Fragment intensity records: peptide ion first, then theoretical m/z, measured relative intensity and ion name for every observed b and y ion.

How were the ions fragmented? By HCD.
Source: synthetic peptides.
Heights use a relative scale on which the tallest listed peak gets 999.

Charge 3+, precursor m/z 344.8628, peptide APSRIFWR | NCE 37
  169.097(20) [b2]
  175.119(769) [y1]
  361.198(240) [y2]
  389.230(60) [y5²⁺]
  432.746(999) [y6²⁺]
  481.272(230) [y7²⁺]
  508.267(410) [y3]
  621.351(450) [y4]

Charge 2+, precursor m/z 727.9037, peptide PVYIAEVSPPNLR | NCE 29
  175.119(190) [y1]
  197.128(480) [b2]
  288.203(60) [y2]
  342.195(50) [y6²⁺]
  360.192(669) [b3]
  402.246(20) [y3]
  473.276(280) [b4]
  499.299(70) [y4]
  544.313(190) [b5]
  548.311(20) [y10²⁺]
  596.352(739) [y5]
  673.356(270) [b6]
  683.383(909) [y6]
  772.424(140) [b7]
  782.452(490) [y7]
  859.456(90) [b8]
  911.495(569) [y8]
  982.532(999) [y9]
  1095.616(330) [y10]
  1258.679(260) [y11]

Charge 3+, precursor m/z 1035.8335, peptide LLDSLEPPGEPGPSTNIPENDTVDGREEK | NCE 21
  227.175(23) [b2]
  342.202(23) [b3]
  429.234(46) [b4]
  542.318(70) [b5]
  618.321(23) [y5]
  671.361(349) [b6]
  694.818(116) [y12²⁺]
  768.414(12) [b7]
  1027.985(151) [y19²⁺]
  1051.531(46) [b10]
  1121.017(23) [y21²⁺]
  1169.543(46) [y22²⁺]
  1218.070(999) [y23²⁺]
  1282.591(116) [y24²⁺]
  1339.133(12) [y25²⁺]
  1382.649(12) [y26²⁺]
  1440.162(23) [y27²⁺]

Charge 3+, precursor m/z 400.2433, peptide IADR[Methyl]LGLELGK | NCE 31
  147.113(170) [y1]
  185.128(30) [b2]
  204.134(400) [y2]
  300.155(10) [b3]
  317.218(190) [y3]
  446.261(40) [y4]
  450.287(120) [y8²⁺]
  470.272(30) [b4]
  507.801(210) [y9²⁺]
  543.319(999) [y10²⁺]
  559.345(10) [y5]
  583.356(40) [b5]
  616.366(40) [y6]
  640.378(120) [b6]
  729.451(30) [y7]
  753.462(30) [b7]
  882.504(160) [b8]

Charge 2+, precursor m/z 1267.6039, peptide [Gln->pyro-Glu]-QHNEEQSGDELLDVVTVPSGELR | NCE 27
  175.119(30) [y1]
  249.098(10) [b2]
  288.203(30) [y2]
  363.141(30) [b3]
  474.267(20) [y4]
  492.184(60) [b4]
  561.299(10) [y5]
  621.226(80) [b5]
  658.352(999) [y6]
  749.285(70) [b6]
  757.420(100) [y7]
  836.317(30) [b7]
  858.468(190) [y8]
  957.536(120) [y9]
  1008.365(50) [b9]
  1056.605(60) [y10]
  1137.408(60) [b10]
  1171.632(80) [y11]
  1250.492(70) [b11]
  1284.716(50) [y12]
  1363.576(40) [b12]
  1397.800(20) [y13]
  1478.603(60) [b13]
  1526.842(20) [y14]
  1577.671(60) [b14]
  1676.740(60) [b15]
  1698.891(20) [y16]
  1777.787(10) [b16]
  1785.923(20) [y17]
  1876.856(20) [b17]

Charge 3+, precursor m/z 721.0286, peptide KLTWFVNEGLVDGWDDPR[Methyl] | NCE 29
  189.135(20) [y1]
  286.187(999) [y2]
  343.234(30) [b3]
  351.664(20) [y5²⁺]
  401.214(20) [y3]
  509.771(30) [b8²⁺]
  516.241(120) [y4]
  529.313(20) [b4]
  538.282(20) [b9²⁺]
  676.382(30) [b5]
  702.321(120) [y5]
  759.342(260) [y6]
  775.450(100) [b6]
  874.369(440) [y7]
  889.493(30) [b7]
  973.437(200) [y8]
  1018.536(20) [b8]
  1075.557(310) [b9]
  1143.543(20) [y10]
  1188.641(280) [b10]
  1287.710(30) [b11]

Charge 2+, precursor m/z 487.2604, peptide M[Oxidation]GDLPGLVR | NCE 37
  175.119(170) [y1]
  205.064(320) [b2]
  271.176(150) [y5²⁺]
  274.187(30) [y2]
  320.091(350) [b3]
  387.271(20) [y3]
  433.175(10) [b4]
  444.293(150) [y4]
  541.346(999) [y5]
  654.430(320) [y6]
  769.457(80) [y7]
  826.478(100) [y8]

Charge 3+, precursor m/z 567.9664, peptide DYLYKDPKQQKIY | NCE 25
  182.081(40) [y1]
  279.098(50) [b2]
  295.165(20) [y2]
  392.182(30) [b3]
  452.766(999) [y7²⁺]
  555.245(10) [b4]
  574.327(20) [y9²⁺]
  655.859(80) [y10²⁺]
  679.377(20) [y5]
  683.340(10) [b5]
  704.367(30) [b11²⁺]
  712.401(90) [y11²⁺]
  760.909(30) [b12²⁺]
  798.367(450) [b6]